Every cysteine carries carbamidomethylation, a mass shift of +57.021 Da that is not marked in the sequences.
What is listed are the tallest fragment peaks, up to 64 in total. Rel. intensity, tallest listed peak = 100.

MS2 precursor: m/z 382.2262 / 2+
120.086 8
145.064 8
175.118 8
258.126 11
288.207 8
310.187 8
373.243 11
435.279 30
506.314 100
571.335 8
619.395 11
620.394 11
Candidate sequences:
- GSLAFIR (99%)
Modifications: none
Precursor error: -1.3 ppm
Intensity explained: 78%
Cleavages seen: 5 of 6
Source protein: Sodium/hydrogen exchanger 3 (Slc9a3, G3X939)
Organism: Mus musculus
Neutral mass: 762.438 Da
Order not shown by the fragments: G1-S2
Matched peaks:
b2	145.064
y1	175.118
y2	288.207
y3	435.279
y4	506.314
b6-H2O	571.335
y5	619.395

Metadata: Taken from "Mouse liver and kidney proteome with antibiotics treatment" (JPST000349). Taxon: Mus musculus. Peptides were produced with trypsin as the protease. Recorded on TripleTOF 5600.